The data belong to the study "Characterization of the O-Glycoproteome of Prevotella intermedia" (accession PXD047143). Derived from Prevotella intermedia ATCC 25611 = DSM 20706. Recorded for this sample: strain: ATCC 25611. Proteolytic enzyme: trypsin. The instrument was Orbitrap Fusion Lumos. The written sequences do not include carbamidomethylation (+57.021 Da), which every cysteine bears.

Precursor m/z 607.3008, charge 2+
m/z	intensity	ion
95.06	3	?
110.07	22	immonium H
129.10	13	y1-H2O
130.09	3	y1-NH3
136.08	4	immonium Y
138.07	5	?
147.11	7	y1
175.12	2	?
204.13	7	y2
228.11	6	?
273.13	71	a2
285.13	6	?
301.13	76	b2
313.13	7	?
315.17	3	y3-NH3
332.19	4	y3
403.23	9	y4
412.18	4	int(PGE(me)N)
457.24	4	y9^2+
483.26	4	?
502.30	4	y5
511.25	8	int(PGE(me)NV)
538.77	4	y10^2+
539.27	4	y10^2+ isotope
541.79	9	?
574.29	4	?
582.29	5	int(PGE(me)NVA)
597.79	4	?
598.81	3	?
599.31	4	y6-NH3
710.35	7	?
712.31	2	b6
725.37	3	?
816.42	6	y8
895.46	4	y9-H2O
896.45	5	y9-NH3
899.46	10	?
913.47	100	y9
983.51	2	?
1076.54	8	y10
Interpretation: HYPGE(me)NVAQGK
Confidence: 85%
PTMs: methylation on E5 | Calculated monoisotopic mass: 1212.5887 Da | Precursor error: -1.4 ppm | Share of listed intensity explained: 84% | Bonds covered: 8 of 10 | From protein: Large ribosomal subunit protein bL27 (rpmA, A0A0H5B463)